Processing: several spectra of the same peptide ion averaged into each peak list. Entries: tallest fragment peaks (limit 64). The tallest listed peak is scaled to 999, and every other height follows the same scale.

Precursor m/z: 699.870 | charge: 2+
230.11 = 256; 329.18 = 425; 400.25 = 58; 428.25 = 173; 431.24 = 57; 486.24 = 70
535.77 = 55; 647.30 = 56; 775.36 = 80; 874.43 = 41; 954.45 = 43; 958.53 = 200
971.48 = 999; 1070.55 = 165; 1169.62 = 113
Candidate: TQVVPVQSEGAQR
Estimated probability: 0.99
Modified residues: none; Chemical formula: C58H99N19O21
Peak assignments: 230.11 (b2) | 329.18 (b3) | 400.25 (a4) | 428.25 (b4) | 431.24 (y4) | 486.24 (y9++) | 535.77 (y10++) | 647.30 (y6) | 775.36 (y7) | 874.43 (y8) | 954.45 (y9-NH3) | 971.48 (y9) | 1070.55 (y10) | 1169.62 (y11)

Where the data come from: Sample species: Zea mays. For these spectra the fragmentation method was CID.